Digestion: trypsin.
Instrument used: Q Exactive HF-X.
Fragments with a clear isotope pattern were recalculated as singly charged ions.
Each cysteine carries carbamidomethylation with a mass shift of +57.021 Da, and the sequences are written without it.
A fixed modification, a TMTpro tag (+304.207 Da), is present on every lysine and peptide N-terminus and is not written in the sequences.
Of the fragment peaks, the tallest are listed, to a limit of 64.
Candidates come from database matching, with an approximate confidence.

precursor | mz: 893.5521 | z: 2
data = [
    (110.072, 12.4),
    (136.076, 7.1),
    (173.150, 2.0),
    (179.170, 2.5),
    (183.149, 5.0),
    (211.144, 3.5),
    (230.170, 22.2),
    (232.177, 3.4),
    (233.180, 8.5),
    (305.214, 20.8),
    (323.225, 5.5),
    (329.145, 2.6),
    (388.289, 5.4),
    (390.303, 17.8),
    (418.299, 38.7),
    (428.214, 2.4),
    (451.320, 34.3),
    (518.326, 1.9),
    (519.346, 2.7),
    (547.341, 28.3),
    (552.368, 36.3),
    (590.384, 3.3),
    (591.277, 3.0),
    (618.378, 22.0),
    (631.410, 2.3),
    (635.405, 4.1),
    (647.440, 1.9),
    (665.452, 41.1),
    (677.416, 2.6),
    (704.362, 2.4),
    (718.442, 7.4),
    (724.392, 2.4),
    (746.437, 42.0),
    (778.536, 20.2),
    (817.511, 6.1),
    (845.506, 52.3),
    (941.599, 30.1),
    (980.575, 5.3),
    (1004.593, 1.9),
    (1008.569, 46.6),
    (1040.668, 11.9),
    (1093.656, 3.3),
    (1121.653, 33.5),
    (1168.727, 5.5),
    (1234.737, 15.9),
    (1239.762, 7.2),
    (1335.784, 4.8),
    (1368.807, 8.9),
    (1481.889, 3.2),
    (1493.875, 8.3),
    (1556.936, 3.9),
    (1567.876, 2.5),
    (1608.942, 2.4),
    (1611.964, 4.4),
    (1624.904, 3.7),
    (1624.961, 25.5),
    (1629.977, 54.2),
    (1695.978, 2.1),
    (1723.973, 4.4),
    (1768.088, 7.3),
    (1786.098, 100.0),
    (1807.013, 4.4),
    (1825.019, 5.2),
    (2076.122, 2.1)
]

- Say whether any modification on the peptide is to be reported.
  No, none to report.

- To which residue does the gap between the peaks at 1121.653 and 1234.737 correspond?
  The gap amounts to 113.084; the matching residue is leucine or isoleucine (L/I) at residue mass 113.084.

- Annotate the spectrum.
  imm. Y: 136.076
tag ion: 305.214
internal EAQ: 329.145
a1: 390.303
b1: 418.299
internal EAQV: 428.214
y1: 451.320
a2: 519.346
b2: 547.341
y2: 552.368
a3: 590.384
b3: 618.378
y3-H2O: 647.440
y3: 665.452
a4: 718.442
b4: 746.437
y4: 778.536
a5: 817.511
b5: 845.506
y5: 941.599
a6: 980.575
b6: 1008.569
y6: 1040.668
a7: 1093.656
b7: 1121.653
y7: 1168.727
b8: 1234.737
y8: 1239.762
b9: 1335.784
y9: 1368.807
parent: 1786.098

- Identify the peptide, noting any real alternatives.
  IEAQVYILTK
ID confidence: 99%
Lower-ranked matches: none

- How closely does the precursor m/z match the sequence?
  Error 0.0 ppm vs. calculated m/z 893.5521.

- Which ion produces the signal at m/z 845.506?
  mz=845.506; ion=b5; description=the first 5 residues (IEAQV), charge 1+